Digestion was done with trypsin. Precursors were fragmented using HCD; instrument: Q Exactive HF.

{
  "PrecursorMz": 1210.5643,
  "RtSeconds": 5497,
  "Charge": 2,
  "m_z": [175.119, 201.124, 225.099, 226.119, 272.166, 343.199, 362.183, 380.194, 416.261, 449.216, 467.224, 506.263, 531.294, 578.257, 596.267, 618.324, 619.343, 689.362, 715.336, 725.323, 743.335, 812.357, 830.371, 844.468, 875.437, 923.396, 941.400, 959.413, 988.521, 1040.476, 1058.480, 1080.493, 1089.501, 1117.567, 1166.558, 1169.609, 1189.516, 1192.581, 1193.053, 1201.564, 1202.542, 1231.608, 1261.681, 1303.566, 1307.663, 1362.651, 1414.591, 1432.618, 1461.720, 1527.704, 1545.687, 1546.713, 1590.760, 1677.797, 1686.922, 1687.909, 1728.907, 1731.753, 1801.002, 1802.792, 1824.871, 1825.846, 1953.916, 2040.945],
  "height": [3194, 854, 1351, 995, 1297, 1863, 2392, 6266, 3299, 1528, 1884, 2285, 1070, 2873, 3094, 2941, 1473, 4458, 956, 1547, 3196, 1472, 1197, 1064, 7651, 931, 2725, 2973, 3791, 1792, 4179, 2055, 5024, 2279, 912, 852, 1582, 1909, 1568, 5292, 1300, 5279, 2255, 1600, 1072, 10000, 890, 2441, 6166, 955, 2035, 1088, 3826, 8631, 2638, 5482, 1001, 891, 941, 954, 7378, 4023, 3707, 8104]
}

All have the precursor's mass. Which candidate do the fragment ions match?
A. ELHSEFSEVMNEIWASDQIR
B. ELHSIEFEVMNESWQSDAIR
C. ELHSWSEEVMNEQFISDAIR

A
The b and y ion matches total 30 for A, 10 for B and 7 for C.

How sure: high
Fragment ions:
m/z 175.119: y1
m/z 225.099: internal-HS
m/z 362.183: b3-18
m/z 380.194: b3
m/z 416.261: y3
m/z 449.216: b4-18
m/z 467.224: b4
m/z 531.294: y4
m/z 578.257: b5-18
m/z 596.267: b5
m/z 618.324: y5
m/z 689.362: y6
m/z 725.323: b6-18
m/z 743.335: b6
m/z 812.357: b7-18
m/z 830.371: b7
m/z 875.437: y7
m/z 941.400: b8-18
m/z 959.413: b8
m/z 988.521: y8
m/z 1040.476: b9-18
m/z 1058.480: b9
m/z 1080.493: y18-18^2
m/z 1089.501: y18^2
m/z 1117.567: y9
m/z 1189.516: b10
m/z 1201.564: parent-18^2
m/z 1231.608: y10
m/z 1303.566: b11
m/z 1362.651: y11
m/z 1414.591: b12-18
m/z 1432.618: b12
m/z 1461.720: y12
m/z 1545.687: b13
m/z 1590.760: y13
m/z 1677.797: y14
m/z 1731.753: b14
m/z 1802.792: b15
m/z 1824.871: y15
m/z 1953.916: y16
m/z 2040.945: y17